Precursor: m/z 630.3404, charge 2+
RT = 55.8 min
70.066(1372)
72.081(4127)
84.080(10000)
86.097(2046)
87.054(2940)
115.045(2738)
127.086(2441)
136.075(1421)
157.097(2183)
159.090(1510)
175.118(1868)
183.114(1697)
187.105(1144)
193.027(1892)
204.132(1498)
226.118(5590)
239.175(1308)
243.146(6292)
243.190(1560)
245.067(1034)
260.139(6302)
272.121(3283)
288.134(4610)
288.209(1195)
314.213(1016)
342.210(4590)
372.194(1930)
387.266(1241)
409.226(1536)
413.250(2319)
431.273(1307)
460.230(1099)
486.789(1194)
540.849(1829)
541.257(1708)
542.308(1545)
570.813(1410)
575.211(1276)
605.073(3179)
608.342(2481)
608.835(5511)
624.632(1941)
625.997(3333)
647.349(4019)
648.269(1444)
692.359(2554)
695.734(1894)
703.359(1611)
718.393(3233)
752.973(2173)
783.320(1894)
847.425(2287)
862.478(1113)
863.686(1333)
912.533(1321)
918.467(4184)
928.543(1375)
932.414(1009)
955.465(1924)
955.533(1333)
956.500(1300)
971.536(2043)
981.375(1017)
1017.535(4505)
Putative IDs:
1) AK(carb)VAEAMEVLR (80%)
2) (carb)-AKVAEAMEVLR (10%)
Localization is not certain.
Peak labels under the best match:
m/z 175.118: y1
m/z 387.266: y3
m/z 647.349: y5
m/z 718.393: y6
m/z 847.425: y7
m/z 918.467: y8
m/z 1017.535: y9
m/z 243.146: b2
m/z 342.210: b3
m/z 413.250: b4
m/z 226.118: b2-NH3
m/z 955.465: b9-NH3
m/z 314.213: a3
m/z 272.121: internal AEA
m/z 72.081: Imm-V
m/z 86.097: Imm-L/I

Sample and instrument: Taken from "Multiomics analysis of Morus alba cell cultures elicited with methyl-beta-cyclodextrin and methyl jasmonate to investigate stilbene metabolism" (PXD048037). This sample is of Morus alba origin. Sample details: material: suspension culture cells; extract: total protein, phenol extraction, tryptic digest. Enzyme used for proteolysis: trypsin. Spectra were recorded on 6550 iFunnel Q-TOF LC/MS using CID fragmentation.